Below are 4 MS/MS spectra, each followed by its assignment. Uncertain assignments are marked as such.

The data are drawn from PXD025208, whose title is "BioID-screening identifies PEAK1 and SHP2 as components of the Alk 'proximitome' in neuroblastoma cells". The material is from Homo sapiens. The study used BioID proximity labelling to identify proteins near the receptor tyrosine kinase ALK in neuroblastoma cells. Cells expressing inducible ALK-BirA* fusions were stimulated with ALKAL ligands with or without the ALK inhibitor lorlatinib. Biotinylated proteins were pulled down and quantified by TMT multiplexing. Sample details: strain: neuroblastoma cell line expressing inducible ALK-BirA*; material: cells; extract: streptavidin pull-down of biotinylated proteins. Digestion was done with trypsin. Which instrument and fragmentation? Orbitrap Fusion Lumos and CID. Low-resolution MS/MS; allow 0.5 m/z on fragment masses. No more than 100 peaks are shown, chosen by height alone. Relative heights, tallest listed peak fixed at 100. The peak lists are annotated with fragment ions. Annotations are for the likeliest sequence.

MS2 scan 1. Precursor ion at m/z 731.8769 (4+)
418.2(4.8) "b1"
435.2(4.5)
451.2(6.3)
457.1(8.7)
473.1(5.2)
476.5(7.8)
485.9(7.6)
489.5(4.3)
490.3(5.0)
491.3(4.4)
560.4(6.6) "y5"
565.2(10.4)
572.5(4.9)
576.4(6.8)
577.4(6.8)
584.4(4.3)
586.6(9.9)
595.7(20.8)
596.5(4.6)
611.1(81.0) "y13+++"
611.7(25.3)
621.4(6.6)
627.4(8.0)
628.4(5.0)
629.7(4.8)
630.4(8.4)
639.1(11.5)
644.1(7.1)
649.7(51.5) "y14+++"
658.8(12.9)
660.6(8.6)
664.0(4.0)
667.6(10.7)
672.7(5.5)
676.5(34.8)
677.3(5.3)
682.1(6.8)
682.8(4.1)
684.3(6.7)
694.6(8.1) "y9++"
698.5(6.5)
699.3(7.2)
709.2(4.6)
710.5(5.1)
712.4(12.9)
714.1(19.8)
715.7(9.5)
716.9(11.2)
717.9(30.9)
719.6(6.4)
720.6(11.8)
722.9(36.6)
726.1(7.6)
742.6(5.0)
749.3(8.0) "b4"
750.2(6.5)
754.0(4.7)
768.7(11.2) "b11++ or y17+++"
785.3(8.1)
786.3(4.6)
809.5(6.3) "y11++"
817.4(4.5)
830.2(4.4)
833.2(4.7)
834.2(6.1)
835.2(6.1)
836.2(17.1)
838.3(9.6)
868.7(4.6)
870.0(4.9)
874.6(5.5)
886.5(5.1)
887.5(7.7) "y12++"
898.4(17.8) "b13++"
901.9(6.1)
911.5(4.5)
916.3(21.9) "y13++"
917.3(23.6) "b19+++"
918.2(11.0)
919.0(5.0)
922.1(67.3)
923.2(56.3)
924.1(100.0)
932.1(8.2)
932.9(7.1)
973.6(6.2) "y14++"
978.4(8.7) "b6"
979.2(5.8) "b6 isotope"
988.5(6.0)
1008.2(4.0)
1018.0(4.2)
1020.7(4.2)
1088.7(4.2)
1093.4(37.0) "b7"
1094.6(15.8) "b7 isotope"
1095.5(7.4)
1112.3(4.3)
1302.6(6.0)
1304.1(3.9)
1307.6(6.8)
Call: [TMTpro]-IAMENDDGRTEEEK[TMTpro]HSAVQR at M+1
Certainty: 95%
Modifications: a TMTpro tag on the N-terminus and a TMTpro tag on K14 | Species: Homo sapiens

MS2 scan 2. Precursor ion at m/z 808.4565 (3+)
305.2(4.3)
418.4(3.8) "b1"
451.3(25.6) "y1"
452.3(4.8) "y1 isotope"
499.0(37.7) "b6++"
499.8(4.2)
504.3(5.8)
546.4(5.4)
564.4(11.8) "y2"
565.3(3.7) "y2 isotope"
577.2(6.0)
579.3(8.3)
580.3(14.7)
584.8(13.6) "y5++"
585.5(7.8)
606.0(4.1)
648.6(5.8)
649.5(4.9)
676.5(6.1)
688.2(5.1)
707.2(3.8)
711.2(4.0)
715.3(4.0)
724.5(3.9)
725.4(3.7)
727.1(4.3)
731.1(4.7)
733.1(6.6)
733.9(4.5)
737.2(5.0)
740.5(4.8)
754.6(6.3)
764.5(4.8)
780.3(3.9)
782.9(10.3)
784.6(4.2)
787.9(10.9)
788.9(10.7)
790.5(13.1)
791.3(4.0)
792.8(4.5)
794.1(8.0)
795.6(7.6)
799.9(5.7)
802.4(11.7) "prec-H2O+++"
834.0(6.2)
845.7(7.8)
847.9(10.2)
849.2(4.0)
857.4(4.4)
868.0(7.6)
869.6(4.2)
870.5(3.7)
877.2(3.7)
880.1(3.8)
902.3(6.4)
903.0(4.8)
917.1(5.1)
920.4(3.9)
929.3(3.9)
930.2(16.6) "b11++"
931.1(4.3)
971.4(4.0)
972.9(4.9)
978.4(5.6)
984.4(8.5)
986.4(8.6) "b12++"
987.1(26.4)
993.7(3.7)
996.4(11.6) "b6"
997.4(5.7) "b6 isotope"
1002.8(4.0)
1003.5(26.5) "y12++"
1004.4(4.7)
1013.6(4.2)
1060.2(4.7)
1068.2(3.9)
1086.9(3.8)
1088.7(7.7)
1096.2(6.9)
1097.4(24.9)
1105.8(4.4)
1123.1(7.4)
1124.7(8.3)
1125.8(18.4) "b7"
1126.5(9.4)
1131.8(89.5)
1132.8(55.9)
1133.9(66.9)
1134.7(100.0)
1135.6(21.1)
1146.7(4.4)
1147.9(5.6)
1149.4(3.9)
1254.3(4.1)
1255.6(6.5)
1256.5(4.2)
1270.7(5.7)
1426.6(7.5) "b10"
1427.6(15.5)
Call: [TMTpro]-LTTINC[Methylthio]EEGDK[TMTpro]LK[TMTpro] at M+1
Certainty: 75%
Not ruled out: [TMTpro]-LTTIN[Deamidated]C[Methylthio]EEGDK[TMTpro]LK[TMTpro] (prob. 25%)
Either deamidation, or the instrument picked a heavier isotope.
Species: Homo sapiens

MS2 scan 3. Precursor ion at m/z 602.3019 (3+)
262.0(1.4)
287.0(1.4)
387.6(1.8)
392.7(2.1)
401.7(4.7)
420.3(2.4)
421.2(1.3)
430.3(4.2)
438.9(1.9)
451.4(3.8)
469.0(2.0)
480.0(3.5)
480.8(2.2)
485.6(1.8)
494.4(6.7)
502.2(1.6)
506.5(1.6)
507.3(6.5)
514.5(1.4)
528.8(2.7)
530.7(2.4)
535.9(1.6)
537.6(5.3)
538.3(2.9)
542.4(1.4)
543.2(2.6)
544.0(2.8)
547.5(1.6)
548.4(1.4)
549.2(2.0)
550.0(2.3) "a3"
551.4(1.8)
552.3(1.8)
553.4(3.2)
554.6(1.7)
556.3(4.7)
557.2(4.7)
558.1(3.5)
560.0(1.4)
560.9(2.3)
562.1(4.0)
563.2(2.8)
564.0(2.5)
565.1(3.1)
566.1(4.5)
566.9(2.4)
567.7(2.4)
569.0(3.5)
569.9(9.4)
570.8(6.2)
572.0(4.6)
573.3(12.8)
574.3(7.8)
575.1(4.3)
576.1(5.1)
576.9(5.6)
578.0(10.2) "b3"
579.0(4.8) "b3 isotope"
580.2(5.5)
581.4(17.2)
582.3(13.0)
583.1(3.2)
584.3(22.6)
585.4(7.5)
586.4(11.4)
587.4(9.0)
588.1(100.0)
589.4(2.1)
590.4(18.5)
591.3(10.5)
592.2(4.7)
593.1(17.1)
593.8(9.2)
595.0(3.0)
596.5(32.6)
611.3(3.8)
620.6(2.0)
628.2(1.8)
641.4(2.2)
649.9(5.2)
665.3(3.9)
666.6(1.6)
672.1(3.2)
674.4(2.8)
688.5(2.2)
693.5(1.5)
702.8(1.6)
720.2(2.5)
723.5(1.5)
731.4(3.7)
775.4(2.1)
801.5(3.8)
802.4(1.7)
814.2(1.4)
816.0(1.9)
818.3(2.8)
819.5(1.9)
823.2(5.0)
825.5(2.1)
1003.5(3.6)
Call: [TMTpro]-SDASHGQSGPR[Deamidated]SASR
Certainty: 85%
Not ruled out: other (prob. 15%)
Modifications: a TMTpro tag on the N-terminus and citrullination on R11 | Species: Homo sapiens

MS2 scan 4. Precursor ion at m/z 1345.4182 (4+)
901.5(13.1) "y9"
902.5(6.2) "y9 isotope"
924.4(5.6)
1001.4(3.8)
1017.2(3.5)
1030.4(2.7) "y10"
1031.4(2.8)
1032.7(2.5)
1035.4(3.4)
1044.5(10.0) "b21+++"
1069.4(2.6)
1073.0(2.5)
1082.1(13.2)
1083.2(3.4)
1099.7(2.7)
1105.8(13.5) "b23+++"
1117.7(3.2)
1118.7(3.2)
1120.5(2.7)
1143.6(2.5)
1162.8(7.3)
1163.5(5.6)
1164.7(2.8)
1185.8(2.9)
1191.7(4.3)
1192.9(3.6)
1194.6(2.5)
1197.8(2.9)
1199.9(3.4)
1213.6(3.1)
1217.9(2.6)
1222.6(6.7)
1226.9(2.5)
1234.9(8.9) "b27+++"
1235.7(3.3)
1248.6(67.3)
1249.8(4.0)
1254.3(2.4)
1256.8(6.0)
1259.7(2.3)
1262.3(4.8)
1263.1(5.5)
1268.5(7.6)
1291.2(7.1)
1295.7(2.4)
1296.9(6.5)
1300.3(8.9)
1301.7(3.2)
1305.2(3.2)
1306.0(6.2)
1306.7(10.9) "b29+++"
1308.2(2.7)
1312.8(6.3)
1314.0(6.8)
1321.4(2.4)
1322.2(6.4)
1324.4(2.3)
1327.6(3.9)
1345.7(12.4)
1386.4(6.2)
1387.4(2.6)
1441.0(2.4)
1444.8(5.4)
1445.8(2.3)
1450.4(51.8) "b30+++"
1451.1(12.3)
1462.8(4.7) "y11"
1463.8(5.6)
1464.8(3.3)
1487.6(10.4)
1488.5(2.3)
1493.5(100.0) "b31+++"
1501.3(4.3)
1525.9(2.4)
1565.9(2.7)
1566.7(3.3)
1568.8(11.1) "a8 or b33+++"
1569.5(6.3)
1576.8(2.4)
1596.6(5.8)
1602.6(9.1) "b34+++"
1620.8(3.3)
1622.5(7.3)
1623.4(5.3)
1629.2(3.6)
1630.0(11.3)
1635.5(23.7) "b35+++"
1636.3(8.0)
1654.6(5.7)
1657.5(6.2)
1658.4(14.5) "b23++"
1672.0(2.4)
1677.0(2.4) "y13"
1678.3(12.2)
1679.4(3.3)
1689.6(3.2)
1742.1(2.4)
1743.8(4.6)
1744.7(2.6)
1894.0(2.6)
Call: [TMTpro]-MVEEEQK[TMTpro]NHLSGEIC[Trioxidation]EMQTEELAGNSETLK[TMTpro]EPETVGAQSI
Certainty: 65%
Not ruled out: other (prob. 35%)